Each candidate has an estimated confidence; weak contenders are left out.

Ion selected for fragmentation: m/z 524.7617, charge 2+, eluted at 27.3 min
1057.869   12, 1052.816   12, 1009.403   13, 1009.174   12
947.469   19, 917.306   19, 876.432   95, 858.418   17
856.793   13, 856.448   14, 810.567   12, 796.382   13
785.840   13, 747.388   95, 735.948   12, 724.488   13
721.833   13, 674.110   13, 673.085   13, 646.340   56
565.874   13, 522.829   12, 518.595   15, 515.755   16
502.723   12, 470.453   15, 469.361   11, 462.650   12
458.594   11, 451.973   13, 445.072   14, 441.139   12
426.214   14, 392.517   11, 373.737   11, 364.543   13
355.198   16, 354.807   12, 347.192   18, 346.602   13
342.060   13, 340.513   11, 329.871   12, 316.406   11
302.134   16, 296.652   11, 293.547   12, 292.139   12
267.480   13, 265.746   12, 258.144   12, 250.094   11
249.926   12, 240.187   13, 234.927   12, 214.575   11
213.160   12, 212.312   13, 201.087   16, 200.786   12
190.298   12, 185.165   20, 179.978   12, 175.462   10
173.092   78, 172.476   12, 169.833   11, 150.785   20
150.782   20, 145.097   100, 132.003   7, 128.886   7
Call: TAETGLEAEK - 99%
Formula: C43H73N11O19 | Theoretical neutral mass: 1047.5084 Da | Precursor mass error: +0.4 ppm | Explained intensity: 41% | Neutral mass: 1047.509 Da | Order not fixed by the main ion series: G5-E7, A8-K10
Interpreted peaks: 145.10 = a2, 173.09 = b2, 201.09 = int AE, 258.14 = y2-H2O, 302.13 = b3, 347.19 = y3, 515.76 = precursor-H2O^2+, 646.34 = y6, 747.39 = y7, 858.42 = y8-H2O, 876.43 = y8, 947.47 = y9

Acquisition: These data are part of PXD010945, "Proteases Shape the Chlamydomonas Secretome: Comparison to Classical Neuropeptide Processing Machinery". The sample was sourced from Chlamydomonas reinhardtii. Recorded for this sample: material: soluble secretome of mating gametes; extract: SDS-PAGE gel slice, tryptic digest. Protease for the digest: trypsin. The spectra were recorded on Orbitrap Fusion.